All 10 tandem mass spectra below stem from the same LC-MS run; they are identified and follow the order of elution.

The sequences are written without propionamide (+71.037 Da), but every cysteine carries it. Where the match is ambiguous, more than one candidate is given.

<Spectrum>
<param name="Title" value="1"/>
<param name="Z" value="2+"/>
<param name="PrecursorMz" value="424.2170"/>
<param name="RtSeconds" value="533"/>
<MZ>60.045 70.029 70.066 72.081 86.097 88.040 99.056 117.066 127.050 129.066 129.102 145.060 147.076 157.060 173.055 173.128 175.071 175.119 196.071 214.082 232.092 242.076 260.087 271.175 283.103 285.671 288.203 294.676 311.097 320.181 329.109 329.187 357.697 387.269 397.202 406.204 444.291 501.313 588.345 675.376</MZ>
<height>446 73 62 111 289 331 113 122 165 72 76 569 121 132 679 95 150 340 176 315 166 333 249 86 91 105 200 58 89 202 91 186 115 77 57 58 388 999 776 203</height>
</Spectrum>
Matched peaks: 175.119 y1 +R, 288.203 y2 +I, 387.269 y3 +V, 444.291 y4 +G, 501.313 y5 +G, 588.345 y6 +S, 294.676 y6^2+, 675.376 y7 +S, 173.055 b2 +DG, 260.087 b3 +S, 271.175 y2-NH3, 285.671 y6-H2O^2+, 329.187 y7-H2O^2+, 357.697 y8-H2O^2+, 242.076 b3-H2O, 329.109 b4-H2O, 88.040 a1, 145.060 a2, 232.092 a3, 147.076 int SS-CO, 157.060 int SS-H2O, 175.071 int SS, 60.045 immonium S, 72.081 immonium V, 86.097 immonium L/I
Peptide call: DGSSGGVIR [secure, 99%]
Error: -0.1 ppm
Intensity explained: 80%
From protein: Proteasome subunit beta type-6 (PSMB6, P28072)
Position in protein: 201-209
Residues the ladder does not order: D1-G2

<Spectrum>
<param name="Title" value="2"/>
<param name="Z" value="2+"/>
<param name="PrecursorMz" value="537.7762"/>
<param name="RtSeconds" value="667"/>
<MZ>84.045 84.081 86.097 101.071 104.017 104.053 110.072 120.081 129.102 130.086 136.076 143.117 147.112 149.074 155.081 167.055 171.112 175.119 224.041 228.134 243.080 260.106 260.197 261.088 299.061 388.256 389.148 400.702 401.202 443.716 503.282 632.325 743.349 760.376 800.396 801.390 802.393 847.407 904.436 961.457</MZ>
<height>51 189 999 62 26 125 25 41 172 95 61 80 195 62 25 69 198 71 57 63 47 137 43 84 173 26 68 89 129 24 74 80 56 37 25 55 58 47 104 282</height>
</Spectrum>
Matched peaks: 147.112 y1 +K, 260.197 y2 +I, 388.256 y3 +Q, 503.282 y4 +D, 632.325 y5 +E, 760.376 y6 +Q, 847.407 y7 +S, 904.436 y8 +G, 961.457 y9 +G, 171.112 b2 +LG, 228.134 b3 +G, 129.102 y1-H2O, 130.086 y1-NH3, 743.349 y6-NH3, 443.716 y8-H2O^2+, 143.117 a2, 84.045 immonium E-H2O, 84.081 immonium K-NH3, 86.097 immonium L/I, 101.071 immonium Q
Peptide call: LGGSQEDQIK [secure, 99%]
Error: +2.4 ppm
Intensity explained: 67%
From protein: Transaldolase (TALDO1, P37837)
Position in protein: 72-81
Residues the ladder does not order: none

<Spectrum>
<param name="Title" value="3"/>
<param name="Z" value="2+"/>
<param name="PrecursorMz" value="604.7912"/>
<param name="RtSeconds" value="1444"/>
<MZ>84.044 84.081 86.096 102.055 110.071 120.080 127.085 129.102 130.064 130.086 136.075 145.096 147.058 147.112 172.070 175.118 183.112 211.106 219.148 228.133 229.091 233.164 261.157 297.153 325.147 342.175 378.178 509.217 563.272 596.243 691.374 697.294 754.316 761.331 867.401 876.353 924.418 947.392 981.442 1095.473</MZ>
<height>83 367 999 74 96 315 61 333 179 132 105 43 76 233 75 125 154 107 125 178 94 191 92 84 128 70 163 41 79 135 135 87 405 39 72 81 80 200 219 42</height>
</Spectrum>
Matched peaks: 147.112 y1 +K, 378.178 y3 +GC, 509.217 y4 +M, 596.243 y5 +S, 697.294 y6 +T, 754.316 y7 +G, 867.401 y8 +L, 924.418 y9 +G, 981.442 y10 +G, 1095.473 y11 +N, 228.133 b2 +LN, 342.175 b4 +GG, 129.102 y1-H2O, 130.086 y1-NH3, 211.106 b2-NH3, 325.147 b4-NH3, 172.070 int NG, 229.091 int NGG, 84.081 immonium K-NH3, 86.096 immonium L/I
Peptide call: LNGGLGTSMGCK [secure, 99%]
Error: -0.9 ppm
Intensity explained: 63%
From protein: UTP--glucose-1-phosphate uridylyltransferase (UGP2, Q16851)
Position in protein: 113-124
Residues the ladder does not order: G10-C11

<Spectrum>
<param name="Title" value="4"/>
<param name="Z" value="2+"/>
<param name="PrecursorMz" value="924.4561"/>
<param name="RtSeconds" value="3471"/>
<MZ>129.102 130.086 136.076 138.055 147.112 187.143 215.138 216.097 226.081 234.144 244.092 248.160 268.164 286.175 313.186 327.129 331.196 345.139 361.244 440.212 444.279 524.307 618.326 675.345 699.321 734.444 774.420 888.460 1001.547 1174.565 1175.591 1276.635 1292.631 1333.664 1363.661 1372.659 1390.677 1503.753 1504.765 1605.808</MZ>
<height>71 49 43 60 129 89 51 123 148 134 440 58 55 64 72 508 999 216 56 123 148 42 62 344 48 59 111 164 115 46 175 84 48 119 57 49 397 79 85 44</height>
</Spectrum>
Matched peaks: 147.112 y1 +K, 234.144 y2 +S, 331.196 y3 +P, 444.279 y4 +I, 618.326 y5 +C, 675.345 y6 +G, 774.420 y7 +V, 888.460 y8 +N, 1001.547 y9 +L, 1175.591 y10 +C, 1276.635 y11 +T, 1333.664 y12 +G, 1390.677 y13 +G, 1503.753 y14 +L, 244.092 b2 +NE, 345.139 b3 +T, 129.102 y1-H2O, 130.086 y1-NH3, 313.186 y3-H2O, 1372.659 y13-H2O, 226.081 b2-H2O, 327.129 b3-H2O, 440.212 b4-H2O, 216.097 a2, 187.143 int TL-CO, 215.138 int TL, 1504.765 y14 isotope
Peptide call: NETLGGTCLNVGCIPSK [secure, 99%]
Error: +3.2 ppm
Intensity explained: 88%
From protein: Dihydrolipoyl dehydrogenase, mitochondrial (DLD, P09622)
Position in protein: 73-89
Residues the ladder does not order: N1-E2

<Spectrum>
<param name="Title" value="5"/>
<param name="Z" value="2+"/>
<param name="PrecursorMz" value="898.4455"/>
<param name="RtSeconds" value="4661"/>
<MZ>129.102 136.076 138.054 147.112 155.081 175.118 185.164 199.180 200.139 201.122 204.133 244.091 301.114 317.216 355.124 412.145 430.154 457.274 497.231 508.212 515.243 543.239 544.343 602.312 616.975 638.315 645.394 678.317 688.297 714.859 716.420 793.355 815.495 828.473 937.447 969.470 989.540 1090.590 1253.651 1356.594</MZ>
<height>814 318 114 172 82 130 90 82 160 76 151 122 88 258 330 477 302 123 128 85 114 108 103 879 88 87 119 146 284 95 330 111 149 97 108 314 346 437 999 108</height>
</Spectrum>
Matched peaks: 147.112 y1 +K, 204.133 y2 +G, 317.216 y3 +L, 544.343 y5 +NI, 645.394 y6 +T, 815.495 y8 +VA, 989.540 y9 +C, 1090.590 y10 +T, 1253.651 y11 +Y, 430.154 b4, 543.239 b5 +I, 129.102 y1-H2O, 355.124 b3-H2O, 412.145 b4-H2O, 688.297 b6-H2O, 515.243 a5, 244.091 int DQ, 301.114 int DQG, 136.076 immonium Y
Peptide call: EDQGIYTCVATNILGK [secure, 99%]
Error: -3.2 ppm
Intensity explained: 62%
From protein: Neurofascin (NFASC, O94856)
Position in protein: 494-509
Residues the ladder does not order: E1-G4, V9-A10, N12-I13

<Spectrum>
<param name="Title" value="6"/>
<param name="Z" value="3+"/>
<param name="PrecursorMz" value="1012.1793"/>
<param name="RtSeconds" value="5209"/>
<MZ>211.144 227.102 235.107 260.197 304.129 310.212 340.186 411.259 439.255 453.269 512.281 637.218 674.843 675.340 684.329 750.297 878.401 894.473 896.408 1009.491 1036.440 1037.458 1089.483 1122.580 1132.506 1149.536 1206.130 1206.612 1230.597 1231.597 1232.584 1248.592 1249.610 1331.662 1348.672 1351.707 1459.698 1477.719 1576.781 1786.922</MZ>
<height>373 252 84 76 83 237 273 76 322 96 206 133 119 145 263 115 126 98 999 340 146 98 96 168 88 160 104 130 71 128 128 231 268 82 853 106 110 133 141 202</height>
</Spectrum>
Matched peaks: 260.197 y2 +LK, 512.281 y4 +HD, 684.329 y6 +GD, 896.408 y8 +PD, 1009.491 y9 +L, 1122.580 y10 +I, 1348.672 y12 +PE, 674.843 y12^2+, 1477.719 y13 +E, 1576.781 y14 +V, 1786.922 y16 +PI, 235.107 b2 +YA, 1036.440 b9, 1149.536 b10 +I, 1248.592 b11 +V, 878.401 y8-H2O, 1459.698 y13-H2O, 304.129 b3-H2O, 1132.506 b10-NH3, 1230.597 b11-H2O, 211.144 int PI, 227.102 int EP, 310.212 int IVP, 340.186 int PEI, 439.255 int PIVE, 453.269 int PEIL, 637.218 int PDGDHD, 675.340 y12^2+ isotope
Peptide call: YASICQQNGIVPIVEPEILPDGDHDLK [secure, 99%]
Error: +1.4 ppm
Intensity explained: 82%
Residues the ladder does not order: Y1-A2, S3-G9, P12-I13, P16-E17, P20-D21, G22-D23, H24-D25, L26-K27

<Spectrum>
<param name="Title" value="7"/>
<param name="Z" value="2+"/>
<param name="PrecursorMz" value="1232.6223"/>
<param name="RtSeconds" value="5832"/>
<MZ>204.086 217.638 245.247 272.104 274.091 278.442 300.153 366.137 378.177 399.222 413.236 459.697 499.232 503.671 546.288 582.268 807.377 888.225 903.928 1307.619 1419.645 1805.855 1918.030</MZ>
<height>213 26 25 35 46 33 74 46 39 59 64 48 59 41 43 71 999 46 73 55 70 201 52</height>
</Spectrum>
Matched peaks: 378.177 y3 +CGK, 582.268 y5 +FG, 807.377 y8 +PGA, 1805.855 y18, 399.222 b4, 272.104 int PC, 300.153 int LDA, 413.236 int LDAL, 499.232 int PCVQ
Peptide call: VLDALFPCVQGGTTAIPGAFGCGK [probable, 90%]
Error: +0.4 ppm
Intensity explained: 66%
From protein: V-type proton ATPase catalytic subunit A (ATP6V1A, P38606)
Position in protein: 233-256
Residues the ladder does not order: V1-A4, L5-F6, P7-I16, P17-A19, F20-G21, C22-K24

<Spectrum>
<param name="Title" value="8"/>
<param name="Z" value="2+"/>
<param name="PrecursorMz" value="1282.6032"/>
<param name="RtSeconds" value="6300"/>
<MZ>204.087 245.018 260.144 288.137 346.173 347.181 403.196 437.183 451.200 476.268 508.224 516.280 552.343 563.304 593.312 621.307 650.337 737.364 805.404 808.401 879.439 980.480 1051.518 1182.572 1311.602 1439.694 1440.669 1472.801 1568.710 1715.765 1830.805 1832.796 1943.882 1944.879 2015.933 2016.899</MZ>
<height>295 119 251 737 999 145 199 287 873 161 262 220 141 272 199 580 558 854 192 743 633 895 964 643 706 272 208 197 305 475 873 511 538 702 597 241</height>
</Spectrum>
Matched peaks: 476.268 y4, 563.304 y5 +S, 650.337 y6 +S, 737.364 y7 +S, 808.401 y8 +A, 879.439 y9 +A, 980.480 y10 +T, 1051.518 y11 +A, 1182.572 y12 +M, 1311.602 y13 +E, 1439.694 y14 +Q, 1568.710 y15 +E, 1715.765 y16 +F, 1830.805 y17 +D, 1943.882 y18 +L, 288.137 b2 +LC, 451.200 b3 +Y, 621.307 b5 +VA, 260.144 a2, 593.312 a5, 437.183 int CYV, 508.224 int CYVA, 1944.879 y18 isotope
Peptide call: LCYVALDFEQEMATAASSSSLEK [secure, 99%]
Error: +3.8 ppm
Intensity explained: 76%
Residues the ladder does not order: L1-C2, V4-A5, S20-K23

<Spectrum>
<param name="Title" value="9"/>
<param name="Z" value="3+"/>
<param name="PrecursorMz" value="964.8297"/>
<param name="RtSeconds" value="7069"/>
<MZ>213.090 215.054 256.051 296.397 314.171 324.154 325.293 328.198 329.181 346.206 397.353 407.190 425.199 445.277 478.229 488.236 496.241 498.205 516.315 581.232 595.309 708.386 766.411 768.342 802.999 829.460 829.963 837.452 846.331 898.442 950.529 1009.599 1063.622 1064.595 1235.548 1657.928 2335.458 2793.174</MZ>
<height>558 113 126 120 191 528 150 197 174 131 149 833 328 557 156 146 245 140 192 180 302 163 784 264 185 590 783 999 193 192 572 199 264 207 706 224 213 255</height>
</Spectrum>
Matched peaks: 346.206 y3 +QAK, 445.277 y4 +V, 516.315 y5 +A, 766.411 y7 +SY, 837.452 y8 +A, 950.529 y9 +L, 1063.622 y10 +L, 1657.928 y16, 829.460 y16^2+, 314.171 b3 +EAI, 898.442 b8, 1235.548 b10 +YC, 328.198 y3-H2O, 329.181 y3-NH3, 768.342 b7-NH3, 324.154 int PPE, 496.241 int PPETA, 498.205 int CPPE, 595.309 int PPETAV, 829.963 y16^2+ isotope
Peptide call: EAILNDEIYCPPETAVLLASYAVQAK [probable, 90%]
Error: +1.6 ppm
Intensity explained: 65%
From protein: Radixin (RDX, P35241)
Position in protein: 108-133
Residues the ladder does not order: E1-I3, L4-I8, Y9-C10, P11-V16, S20-Y21, Q24-K26

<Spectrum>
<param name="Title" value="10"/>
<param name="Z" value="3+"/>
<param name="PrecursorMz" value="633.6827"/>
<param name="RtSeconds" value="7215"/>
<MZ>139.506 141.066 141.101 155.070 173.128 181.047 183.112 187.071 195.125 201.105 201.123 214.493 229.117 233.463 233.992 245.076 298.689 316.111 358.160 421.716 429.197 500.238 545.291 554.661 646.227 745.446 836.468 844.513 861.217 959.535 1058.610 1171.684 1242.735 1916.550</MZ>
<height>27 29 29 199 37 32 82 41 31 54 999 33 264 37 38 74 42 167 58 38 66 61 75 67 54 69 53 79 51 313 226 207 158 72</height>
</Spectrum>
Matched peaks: 745.446 y6, 844.513 y7 +V, 959.535 y8 +D, 1058.610 y9 +V, 1171.684 y10 +L, 1242.735 y11 +A, 229.117 b2 +DL, 201.123 a2, 187.071 int AD, 245.076 int DE, 316.111 int ADE, 358.160 int DEL, 429.197 int LADE
Peptide call: DLADELALVDVIEDKLK [probable, 90%]
Error: +0.8 ppm
Intensity explained: 70%
From protein: L-lactate dehydrogenase A chain (LDHA, P00338)
Position in protein: 43-59
Residues the ladder does not order: D1-L2, A3-L6, I12-K17

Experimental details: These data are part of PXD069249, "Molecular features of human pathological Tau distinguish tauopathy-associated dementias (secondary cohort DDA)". The biological material was derived from Homo sapiens. Conditions of this sample: material: brain tissue, Brodmann area 39; extract: sarkosyl-insoluble fraction; clinical group: Pick's disease. Proteins were cut into peptides with trypsin. Tandem mass spectra were obtained on Q Exactive HF by means of HCD fragmentation.